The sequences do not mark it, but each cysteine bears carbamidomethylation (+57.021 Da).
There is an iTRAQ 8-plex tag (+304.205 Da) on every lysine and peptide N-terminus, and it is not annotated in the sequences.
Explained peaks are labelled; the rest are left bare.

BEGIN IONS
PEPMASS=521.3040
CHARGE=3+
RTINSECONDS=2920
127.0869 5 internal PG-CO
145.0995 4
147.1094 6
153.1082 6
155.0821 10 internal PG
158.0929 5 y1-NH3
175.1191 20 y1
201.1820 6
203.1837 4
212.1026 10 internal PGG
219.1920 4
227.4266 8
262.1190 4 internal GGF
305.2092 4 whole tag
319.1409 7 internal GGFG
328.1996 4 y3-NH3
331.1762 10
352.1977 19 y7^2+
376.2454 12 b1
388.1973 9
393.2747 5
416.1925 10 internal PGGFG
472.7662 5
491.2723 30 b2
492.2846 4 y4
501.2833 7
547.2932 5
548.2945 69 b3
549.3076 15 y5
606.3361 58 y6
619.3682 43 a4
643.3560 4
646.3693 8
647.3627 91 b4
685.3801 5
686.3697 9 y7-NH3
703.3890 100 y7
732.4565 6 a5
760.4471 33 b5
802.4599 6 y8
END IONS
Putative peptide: ADGVLVPGGFGIR
Assignment confidence: high, 99%
Modifications: only the fixed ones; Formula: C64[13C]7H116N19[15N]O19; Matched intensity: 86%; Cleavages seen: 10 of 12; Source protein: CTP synthase (CTPS2, A0A452DPH7); Taxon: Capra hircus; Observed mass: 1560.890 Da; Order not shown by the fragments: F10-I12

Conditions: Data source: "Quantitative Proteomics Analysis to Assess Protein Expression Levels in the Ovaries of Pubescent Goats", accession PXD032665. Source organism: Capra hircus. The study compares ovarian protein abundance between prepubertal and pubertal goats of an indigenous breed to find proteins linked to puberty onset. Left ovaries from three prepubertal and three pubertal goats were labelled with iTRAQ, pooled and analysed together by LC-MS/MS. The sample: strain: Anhui white goat; material: ovary; itraq mix: prepubertal and pubertal ovaries. Digested with trypsin. For these measurements the instrument was Q Exactive HF.